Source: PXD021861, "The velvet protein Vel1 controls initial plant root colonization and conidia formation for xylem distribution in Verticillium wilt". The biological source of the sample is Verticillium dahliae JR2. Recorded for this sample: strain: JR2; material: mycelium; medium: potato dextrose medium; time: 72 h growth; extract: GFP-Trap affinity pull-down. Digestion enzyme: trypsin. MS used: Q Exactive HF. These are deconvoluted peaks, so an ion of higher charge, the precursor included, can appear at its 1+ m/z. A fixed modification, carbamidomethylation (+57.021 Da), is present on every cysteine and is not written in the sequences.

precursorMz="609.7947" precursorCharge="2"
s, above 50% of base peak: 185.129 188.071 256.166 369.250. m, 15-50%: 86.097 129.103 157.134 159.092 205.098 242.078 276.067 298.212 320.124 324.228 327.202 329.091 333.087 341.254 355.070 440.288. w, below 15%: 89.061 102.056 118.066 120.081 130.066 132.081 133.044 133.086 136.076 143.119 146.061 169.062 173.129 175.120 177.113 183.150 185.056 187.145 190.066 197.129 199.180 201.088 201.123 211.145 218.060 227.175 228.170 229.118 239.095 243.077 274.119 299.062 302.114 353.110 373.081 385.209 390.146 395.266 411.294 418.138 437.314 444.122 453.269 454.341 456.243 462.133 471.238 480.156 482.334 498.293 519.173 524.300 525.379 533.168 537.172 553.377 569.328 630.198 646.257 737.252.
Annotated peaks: 205.10 (y1) | 320.12 (y2) | 480.16 (y3) | 537.17 (y4) | 737.25 (y6) | 185.13 (b2) | 256.17 (b3) | 369.25 (b4) | 482.33 (b5) | 553.38 (b6) | 302.11 (y2-H2O) | 157.13 (a2) | 228.17 (a3) | 341.25 (a4) | 454.34 (a5) | 525.38 (a6) | 190.07 (internal GC-CO) | 199.18 (internal LL-CO) | 201.09 (internal AE) | 218.06 (internal GC) | 227.18 (internal LL) | 276.07 (internal CD) | 298.21 (internal ALL) | 333.09 (internal GCD) | 418.14 (internal AEGC) | 462.13 (internal EGCD) | 86.10 (Imm-L/I) | 102.06 (Imm-E) | 133.04 (Imm-C(cam)) | 159.09 (Imm-W)
Match: LAALLAEGCDW, very high
Monoisotopic mass: 1217.5751 Da; Share of listed intensity explained: 57%; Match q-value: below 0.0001; Measured neutral mass: 1217.575 Da